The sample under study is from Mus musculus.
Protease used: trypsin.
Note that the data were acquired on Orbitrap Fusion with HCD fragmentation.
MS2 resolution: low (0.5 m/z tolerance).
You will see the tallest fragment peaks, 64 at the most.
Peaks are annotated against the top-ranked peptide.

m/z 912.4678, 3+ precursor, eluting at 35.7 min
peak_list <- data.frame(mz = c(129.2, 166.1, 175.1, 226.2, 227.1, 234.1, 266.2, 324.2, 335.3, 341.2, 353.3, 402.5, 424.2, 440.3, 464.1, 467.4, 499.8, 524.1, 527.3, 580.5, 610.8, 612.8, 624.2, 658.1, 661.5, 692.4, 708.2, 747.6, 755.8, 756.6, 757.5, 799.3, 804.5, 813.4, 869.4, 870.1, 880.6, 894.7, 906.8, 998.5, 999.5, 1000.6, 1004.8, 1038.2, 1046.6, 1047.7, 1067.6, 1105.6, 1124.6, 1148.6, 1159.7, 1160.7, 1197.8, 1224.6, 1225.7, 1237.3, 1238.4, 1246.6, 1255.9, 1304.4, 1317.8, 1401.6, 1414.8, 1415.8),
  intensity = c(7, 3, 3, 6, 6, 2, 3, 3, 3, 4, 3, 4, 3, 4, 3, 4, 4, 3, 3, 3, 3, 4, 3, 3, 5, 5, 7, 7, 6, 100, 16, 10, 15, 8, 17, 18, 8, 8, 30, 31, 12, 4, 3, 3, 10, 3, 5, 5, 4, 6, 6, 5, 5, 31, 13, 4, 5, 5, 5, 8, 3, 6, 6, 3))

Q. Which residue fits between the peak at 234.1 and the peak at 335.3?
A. The spacing comes out at 101.2. That corresponds to threonine (T), residue mass 101.0.

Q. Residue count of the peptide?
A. A total of 28 residues.

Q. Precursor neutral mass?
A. 2734.382 Da, obtained as 3 × (m/z − 1.00728).

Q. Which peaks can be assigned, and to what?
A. y2 +SK = 234.1; y3 +T = 335.3; y7 = 804.5; y8++ +E = 467.4; y9 +L = 1046.6; y10 +L = 1159.7; y12 +AS = 1317.8; y13 +P = 1414.8; y14++ +P = 756.6; y16++ +PE = 869.4; y24++ = 1148.6; y27++ +PDV = 1304.4; b2 +KP = 226.2; b3 +D = 341.2; b4 +V = 440.3; b5 +S = 527.3; b9 = 799.3; b12 +GAA = 998.5; b12++ = 499.8; b14 +PE = 1224.6; b14++ = 612.8; b15++ +P = 661.5; y1-H2O = 129.2; b3-NH3 = 324.2; prec-H2O+++ = 906.8; b12 isotope = 999.5; y9 isotope = 1047.7; y10 isotope = 1160.7; b14 isotope = 1225.7; y13 isotope = 1415.8

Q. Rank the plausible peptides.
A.
  KPDVSGSGAGAAPEPPASLLEPSRETSK (0.99)

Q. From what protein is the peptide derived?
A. Protein phosphatase Slingshot homolog 1 (Ssh1, Q76I79), residues 725 to 752.

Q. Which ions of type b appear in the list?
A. b2, b3, b4, b5, b9, b12, b14 and b15.

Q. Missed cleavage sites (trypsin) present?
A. Cleavage did not occur after R24; the total is 1.

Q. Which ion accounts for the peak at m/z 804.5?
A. At m/z 804.5 the ion is y7, which denotes the last 7 residues (PSRETSK), charge 1+.